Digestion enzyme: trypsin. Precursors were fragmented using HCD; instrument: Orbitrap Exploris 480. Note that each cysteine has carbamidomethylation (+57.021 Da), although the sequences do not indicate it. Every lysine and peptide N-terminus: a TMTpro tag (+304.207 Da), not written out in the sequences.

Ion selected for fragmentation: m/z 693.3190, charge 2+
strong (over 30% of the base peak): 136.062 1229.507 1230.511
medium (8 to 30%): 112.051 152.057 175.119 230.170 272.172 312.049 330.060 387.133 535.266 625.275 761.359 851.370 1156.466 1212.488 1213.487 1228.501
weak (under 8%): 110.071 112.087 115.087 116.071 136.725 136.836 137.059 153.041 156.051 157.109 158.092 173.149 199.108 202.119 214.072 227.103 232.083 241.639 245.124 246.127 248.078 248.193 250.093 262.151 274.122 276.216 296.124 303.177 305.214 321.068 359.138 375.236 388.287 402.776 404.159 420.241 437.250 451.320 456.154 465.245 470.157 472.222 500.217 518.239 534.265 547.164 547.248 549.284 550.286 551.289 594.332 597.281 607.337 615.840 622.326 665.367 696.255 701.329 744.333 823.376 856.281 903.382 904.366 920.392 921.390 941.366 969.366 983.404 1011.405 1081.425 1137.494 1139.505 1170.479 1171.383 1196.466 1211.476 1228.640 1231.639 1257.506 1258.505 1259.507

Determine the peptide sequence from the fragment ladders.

Precursor (2+) at m/z 693.3190: neutral mass 1384.623 Da.

y ions, from the C-terminus, starting at water plus a proton (19.018):
y1 175.119: +156.101 = R
y2 262.151: +87.032 = S
y3 375.236: +113.085 = L/I
y4 535.266: +160.030 = C(+57.02)
y6 761.359: +226.093 = a gap that fits E + P (order open)
y7 921.390: +160.031 = C(+57.02)
Last y -> MH+ (whole peptide): 464.24 = C(+57.02) with the terminal +304.21

Start at 1.007 (a proton) and follow the b series from the N-terminus:
b1 465.245: +464.238 = C(+57.02) with the terminal +304.21
b2 625.275: +160.030 = C(+57.02)
b4 851.370: +226.095 = a gap that fits E + P (order open)
b5 1011.405: +160.035 = C(+57.02)
Gap from the last b ion to MH+ - H2O: 356.22 = a gap (residues unknown)

The steps fix CC(226.095 Da)CLSR, where a mass stands for residues that they leave open. L = Leu or Ile.

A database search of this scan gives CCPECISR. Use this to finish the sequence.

PE accounts for the 226.095 gap (calc. 226.095).
Total: 1384.622 Da calculated, 1384.623 Da from the precursor.

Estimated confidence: 0.99
Annotated peaks: y1 at 175.12, y2 at 262.15, y3 at 375.24, y4 at 535.27, y6 at 761.36, y7 at 921.39, b1 at 465.25, b2 at 625.28, b4 at 851.37, b5 at 1011.41, y1-H2O at 157.11, y1-NH3 at 158.09, y2-NH3 at 245.12, y4-NH3 at 518.24, y6-NH3 at 744.33, y7-H2O at 903.38, y7-NH3 at 904.37, a1 at 437.25, a2 at 597.28, a4 at 823.38, a5 at 983.40, immonium R-NH3 at 112.09, whole tag at 305.21